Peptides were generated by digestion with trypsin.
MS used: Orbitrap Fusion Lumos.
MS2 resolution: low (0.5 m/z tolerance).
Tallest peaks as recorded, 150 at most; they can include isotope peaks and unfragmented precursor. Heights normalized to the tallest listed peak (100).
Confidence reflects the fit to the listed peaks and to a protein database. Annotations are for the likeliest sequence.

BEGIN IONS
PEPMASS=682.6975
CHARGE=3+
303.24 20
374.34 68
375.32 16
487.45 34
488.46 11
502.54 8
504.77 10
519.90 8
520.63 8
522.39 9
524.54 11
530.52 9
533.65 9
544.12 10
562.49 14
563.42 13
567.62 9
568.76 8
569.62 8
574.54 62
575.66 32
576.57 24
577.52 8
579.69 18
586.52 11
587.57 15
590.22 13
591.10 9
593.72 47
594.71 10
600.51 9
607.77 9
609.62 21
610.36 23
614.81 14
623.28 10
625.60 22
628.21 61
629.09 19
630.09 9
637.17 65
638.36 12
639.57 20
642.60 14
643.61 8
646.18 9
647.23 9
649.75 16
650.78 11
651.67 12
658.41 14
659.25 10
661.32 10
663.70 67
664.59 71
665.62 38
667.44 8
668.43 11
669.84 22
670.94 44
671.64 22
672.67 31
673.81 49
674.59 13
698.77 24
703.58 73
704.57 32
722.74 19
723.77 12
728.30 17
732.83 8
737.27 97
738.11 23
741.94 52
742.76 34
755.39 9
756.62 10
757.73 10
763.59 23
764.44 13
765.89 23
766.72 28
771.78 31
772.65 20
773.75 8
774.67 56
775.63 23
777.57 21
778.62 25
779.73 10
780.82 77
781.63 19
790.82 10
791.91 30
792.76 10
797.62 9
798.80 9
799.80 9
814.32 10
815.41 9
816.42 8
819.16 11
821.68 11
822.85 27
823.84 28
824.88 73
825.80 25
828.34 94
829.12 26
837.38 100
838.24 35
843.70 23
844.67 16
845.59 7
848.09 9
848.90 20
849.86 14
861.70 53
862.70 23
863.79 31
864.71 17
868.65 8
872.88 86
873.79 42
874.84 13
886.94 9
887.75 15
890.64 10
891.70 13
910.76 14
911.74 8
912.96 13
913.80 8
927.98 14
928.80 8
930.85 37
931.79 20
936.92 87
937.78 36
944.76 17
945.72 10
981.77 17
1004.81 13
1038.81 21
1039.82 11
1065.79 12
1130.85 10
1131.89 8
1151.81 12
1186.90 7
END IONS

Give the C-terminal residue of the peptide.
Arginine (R).

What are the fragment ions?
[(374.34, "y3 +AQR"), (487.45, "y4 +L"), (574.54, "y5 +S"), (703.58, "y6 +E"), (774.67, "y7 +A"), (861.70, "y8 +S"), (1065.79, "y10 +GF"), (533.65, "y10++"), (642.60, "y12++ +FA"), (664.59, "b7"), (763.59, "b8 +V"), (910.76, "b9 +F"), (981.77, "b10 +A"), (1038.81, "b11 +G"), (593.72, "b12++ +F"), (637.17, "b13++ +S"), (672.67, "b14++ +A"), (737.27, "b15++ +E"), (780.82, "b16++ +S"), (837.38, "b17++ +L"), (872.88, "b18++ +A"), (936.92, "b19++ +Q"), (756.62, "y7-H2O"), (375.32, "y3 isotope"), (488.46, "y4 isotope"), (665.62, "b7 isotope"), (704.57, "y6 isotope"), (764.44, "b8 isotope"), (775.63, "y7 isotope"), (862.70, "y8 isotope"), (911.74, "b9 isotope"), (1039.82, "b11 isotope")]

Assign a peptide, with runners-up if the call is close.
IGAVHSVVFAGFSAESLAQR - 99%

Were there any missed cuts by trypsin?
None present.

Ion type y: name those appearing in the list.
y3, y4, y5, y6, y7, y8, y10 and y12.